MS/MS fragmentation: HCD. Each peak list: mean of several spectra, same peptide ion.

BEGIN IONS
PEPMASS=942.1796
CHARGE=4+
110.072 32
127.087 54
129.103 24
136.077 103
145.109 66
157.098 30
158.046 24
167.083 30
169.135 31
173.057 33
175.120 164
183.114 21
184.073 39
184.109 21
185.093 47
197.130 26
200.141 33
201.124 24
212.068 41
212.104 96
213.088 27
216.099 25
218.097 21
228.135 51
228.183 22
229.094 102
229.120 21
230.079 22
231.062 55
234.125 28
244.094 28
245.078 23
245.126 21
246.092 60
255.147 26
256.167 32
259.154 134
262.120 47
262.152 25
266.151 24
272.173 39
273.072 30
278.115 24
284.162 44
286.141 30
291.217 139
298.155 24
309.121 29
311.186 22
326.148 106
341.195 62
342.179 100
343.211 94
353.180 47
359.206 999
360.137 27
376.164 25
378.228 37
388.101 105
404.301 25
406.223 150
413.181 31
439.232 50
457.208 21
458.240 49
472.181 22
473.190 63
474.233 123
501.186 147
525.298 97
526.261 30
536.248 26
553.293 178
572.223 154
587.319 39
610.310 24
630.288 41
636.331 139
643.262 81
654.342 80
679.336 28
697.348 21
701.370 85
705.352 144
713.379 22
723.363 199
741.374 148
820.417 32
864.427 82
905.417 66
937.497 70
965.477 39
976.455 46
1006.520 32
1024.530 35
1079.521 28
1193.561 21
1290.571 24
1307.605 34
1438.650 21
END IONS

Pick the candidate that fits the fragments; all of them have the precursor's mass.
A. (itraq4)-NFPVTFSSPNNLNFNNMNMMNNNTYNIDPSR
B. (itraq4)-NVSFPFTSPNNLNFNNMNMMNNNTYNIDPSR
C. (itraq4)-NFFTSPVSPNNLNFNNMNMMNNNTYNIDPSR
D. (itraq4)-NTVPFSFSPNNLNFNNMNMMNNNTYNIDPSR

C, which is (itraq4)-NFFTSPVSPNNLNFNNMNMMNNNTYNIDPSR.

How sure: almost certain, 99%
Fragment annotation: 136.077 [Imm-Y]; 145.109 [intact tag]; 157.098 [internal SP-CO]; 167.083 [internal SP-H2O]; 169.135 [internal PV-CO]; 175.120 [y1]; 184.109 [internal PN-CO]; 185.093 [internal SP]; 197.130 [internal PV]; 200.141 [internal NL-CO]; 201.124 [internal ID-CO]; 212.104 [internal PN]; 213.088 [internal DP]; 216.099 [internal NT]; 218.097 [internal NM-CO]; 228.135 [internal NL]; 229.094 [internal NN]; 229.120 [internal ID]; 234.125 [internal NF-CO]; 245.126 [y2-NH3]; 246.092 [internal NM]; 259.154 [b1]; 262.120 [internal NF]; 262.152 [y2]; 266.151 [internal SPV-H2O]; 278.115 [internal YN]; 284.162 [internal SPV]; 286.141 [internal TSP]; 326.148 [internal PNN]; 341.195 [y3-H2O]; 342.179 [y3-NH3]; 359.206 [y3]; 360.137 [internal NNM]; 376.164 [internal NFN]; 378.228 [a2]; 406.223 [b2]; 413.181 [internal SPNN]; 439.232 [internal PNNL]; 457.208 [y4-NH3]; 474.233 [y4]; 525.298 [a3]; 553.293 [b3]; 587.319 [y5]; 636.331 [b4-H2O]; 654.342 [b4]; 713.379 [a5]; 723.363 [b5-H2O]; 741.374 [b5]; 820.417 [b6-H2O]; 864.427 [y7]; 937.497 [b7]; 965.477 [y8]; 1006.520 [b8-H2O]; 1024.530 [b8]; 1079.521 [y9]; 1193.561 [y10]; 1290.571 [y11-NH3]; 1307.605 [y11]; 1438.650 [y12]